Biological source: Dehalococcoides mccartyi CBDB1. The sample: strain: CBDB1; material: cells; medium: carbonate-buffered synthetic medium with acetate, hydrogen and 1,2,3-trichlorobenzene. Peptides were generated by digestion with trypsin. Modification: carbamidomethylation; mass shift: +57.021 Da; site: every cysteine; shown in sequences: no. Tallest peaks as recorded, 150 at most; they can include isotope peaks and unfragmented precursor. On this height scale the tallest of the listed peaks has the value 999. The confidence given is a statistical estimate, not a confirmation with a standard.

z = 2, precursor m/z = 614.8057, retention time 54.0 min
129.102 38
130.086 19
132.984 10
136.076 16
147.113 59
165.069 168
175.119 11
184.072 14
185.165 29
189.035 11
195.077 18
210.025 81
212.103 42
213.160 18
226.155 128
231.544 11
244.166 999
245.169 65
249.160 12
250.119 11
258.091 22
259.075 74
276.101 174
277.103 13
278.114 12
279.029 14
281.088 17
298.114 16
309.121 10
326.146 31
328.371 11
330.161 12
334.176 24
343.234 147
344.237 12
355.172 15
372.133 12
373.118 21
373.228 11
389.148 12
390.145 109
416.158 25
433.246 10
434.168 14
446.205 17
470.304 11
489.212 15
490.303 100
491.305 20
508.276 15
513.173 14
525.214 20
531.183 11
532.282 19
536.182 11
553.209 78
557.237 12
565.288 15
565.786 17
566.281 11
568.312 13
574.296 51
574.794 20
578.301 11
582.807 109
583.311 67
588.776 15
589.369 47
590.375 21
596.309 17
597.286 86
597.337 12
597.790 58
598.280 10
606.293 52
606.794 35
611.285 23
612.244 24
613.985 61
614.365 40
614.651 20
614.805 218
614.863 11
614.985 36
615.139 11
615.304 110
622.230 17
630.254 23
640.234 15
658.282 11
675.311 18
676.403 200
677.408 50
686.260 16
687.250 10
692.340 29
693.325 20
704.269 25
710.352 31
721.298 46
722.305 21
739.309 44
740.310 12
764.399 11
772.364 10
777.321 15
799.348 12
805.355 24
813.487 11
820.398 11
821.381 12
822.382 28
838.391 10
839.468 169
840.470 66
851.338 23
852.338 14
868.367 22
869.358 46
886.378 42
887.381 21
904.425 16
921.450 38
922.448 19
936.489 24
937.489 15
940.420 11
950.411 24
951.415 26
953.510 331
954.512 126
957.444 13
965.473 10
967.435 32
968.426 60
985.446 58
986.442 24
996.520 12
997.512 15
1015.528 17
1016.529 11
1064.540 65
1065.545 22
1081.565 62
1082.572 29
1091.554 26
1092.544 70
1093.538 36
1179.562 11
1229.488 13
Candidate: M(+15.99)QNYSVFVPK (0.99)
Precursor mass error: +0.9 ppm; Protein match: Pyruvic-ferredoxin oxidoreductase, beta subunit (porB, A0A916NYG3); Location: 1-10; Taxon: Dehalococcoides mccartyi
Assigned peaks:
147.11 y1
244.17 y2
343.23 y3
490.30 y4
589.37 y5
676.40 y6
839.47 y7
953.51 y8
1081.57 y9
276.10 b2
390.15 b3
553.21 b4
640.23 b5
739.31 b6
886.38 b7
985.45 b8
129.10 y1-H2O
130.09 y1-NH3
226.16 y2-H2O
936.49 y8-NH3
1064.54 y9-NH3
532.28 y9-H2O 2+
212.10 b2-CH4SO
258.09 b2-H2O
259.08 b2-NH3
326.15 b3-CH4SO
372.13 b3-H2O
373.12 b3-NH3
489.21 b4-CH4SO
536.18 b4-NH3
622.23 b5-H2O
675.31 b6-CH4SO
721.30 b6-H2O
822.38 b7-CH4SO
868.37 b7-H2O
869.36 b7-NH3
921.45 b8-CH4SO
967.44 b8-H2O
968.43 b8-NH3
525.21 a4
612.24 a5
582.81 precursor-CH4SO 2+
606.29 precursor-NH3 2+
614.81 precursor 2+
250.12 int. NY-CO
278.11 int. NY
334.18 int. SVF
433.25 int. SVFV
136.08 imm(Y)
245.17 y2 isotope
277.10 b2 isotope
344.24 y3 isotope
491.31 y4 isotope
583.31 precursor-CH4SO 2+ isotope
590.38 y5 isotope
606.79 precursor-NH3 2+ isotope
677.41 y6 isotope
722.31 b6-H2O isotope
740.31 b6 isotope
840.47 y7 isotope
887.38 b7 isotope
922.45 b8-CH4SO isotope
937.49 y8-NH3 isotope
954.51 y8 isotope
986.44 b8 isotope
1065.55 y9-NH3 isotope
1082.57 y9 isotope